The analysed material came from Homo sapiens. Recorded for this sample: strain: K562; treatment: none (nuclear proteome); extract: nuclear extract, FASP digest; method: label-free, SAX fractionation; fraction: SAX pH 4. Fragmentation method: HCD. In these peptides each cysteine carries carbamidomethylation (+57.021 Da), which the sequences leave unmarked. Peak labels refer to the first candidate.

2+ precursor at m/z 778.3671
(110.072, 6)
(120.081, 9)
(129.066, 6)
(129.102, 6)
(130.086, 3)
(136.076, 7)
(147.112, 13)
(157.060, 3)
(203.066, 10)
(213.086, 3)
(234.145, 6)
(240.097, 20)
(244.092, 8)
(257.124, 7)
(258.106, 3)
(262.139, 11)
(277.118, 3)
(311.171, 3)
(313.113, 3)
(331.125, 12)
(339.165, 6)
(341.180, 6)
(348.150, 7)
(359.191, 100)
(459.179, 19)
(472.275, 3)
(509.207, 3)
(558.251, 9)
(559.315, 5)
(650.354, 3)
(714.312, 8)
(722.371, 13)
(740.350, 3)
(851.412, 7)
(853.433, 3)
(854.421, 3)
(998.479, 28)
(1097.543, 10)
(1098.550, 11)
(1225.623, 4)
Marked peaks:
ion	m/z
immonium F	120.081
y1-H2O	129.102
y1-NH3	130.086
immonium Y	136.076
y1	147.112
b2	203.066
int(PD)	213.086
int(DQ)	244.092
int(QQ)	257.124
y2	262.139
int(FE)	277.118
b3-H2O	313.113
b3	331.125
y3-H2O	341.180
y3	359.191
b4	459.179
y4	472.275
b5	558.251
y6	722.371
y7	851.412
y8	998.479
y9	1097.543
y9 13C	1098.550
Likeliest peptide: SDQQVFEYSIPDK (prob. 0.99)
Mods: none; Molecular formula: C69H102N16O25; Error: -0.4 ppm; Explained intensity: 76%; From protein: U3 small nucleolar RNA-associated protein 4 homolog (UTP4, Q969X6); Residues: 546-558; Protein's organism: Homo sapiens; Neutral mass: 1554.720 Da; Stretches of unproven order: S1-D2, Y8-S9